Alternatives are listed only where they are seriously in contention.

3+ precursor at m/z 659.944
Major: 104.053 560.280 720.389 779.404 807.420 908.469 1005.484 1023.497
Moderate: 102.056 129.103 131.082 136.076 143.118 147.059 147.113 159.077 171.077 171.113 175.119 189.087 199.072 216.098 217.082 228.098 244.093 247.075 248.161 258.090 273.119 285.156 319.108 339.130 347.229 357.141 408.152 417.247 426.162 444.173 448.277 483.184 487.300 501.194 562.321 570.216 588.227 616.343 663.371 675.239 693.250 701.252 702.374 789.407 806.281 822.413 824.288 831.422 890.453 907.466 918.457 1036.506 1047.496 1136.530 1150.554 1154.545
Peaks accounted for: y(1) +K at 147.113 | y(2) +T at 248.161 | y(3) +V at 347.229 | y(4) +T at 448.277 | y(5) +N at 562.321 | y(6) +T at 663.371 | y(7) +G at 720.389 | y(8) +S at 807.420 | y(9) +T at 908.469 | y(10) +D at 1023.497 | y(11) +M at 1154.545 | b(2) +ES at 217.082 | b(7) at 693.250 | b(8) +M at 824.288 | y(1)-H2O at 129.103 | y(7)-H2O at 702.374 | y(8)-H2O at 789.407 | y(9)-H2O at 890.453 | y(10)-H2O at 1005.484 | y(11)-H2O at 1136.530 | b(2)-H2O at 199.072 | b(4)-H2O at 357.141 | b(5)-H2O at 444.173 | b(6)-H2O at 501.194 | b(7)-H2O at 675.239 | b(8)-H2O at 806.281 | a(1) at 102.056 | a(2) at 189.087 | internal-GT-CO at 131.082 | internal-GT at 159.077 | internal-TN at 216.098 | internal-MD at 247.075 | internal-GTN at 273.119 | internal-SGC[+71.0371] at 319.108 | immonium M at 104.053
First choice: ESGTSGC[+71.0371]MMDTSGTNTVTK
Conf.: 0.75

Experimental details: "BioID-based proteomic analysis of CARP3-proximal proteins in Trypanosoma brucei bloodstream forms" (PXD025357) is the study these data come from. Species: Trypanosoma brucei. Sample conditions: material: cells; time: bloodstream form. The digest was prepared with trypsin. Acquisition was done on Q Exactive. Fragment peaks have been charge-reduced to 1+ wherever their charge could be determined.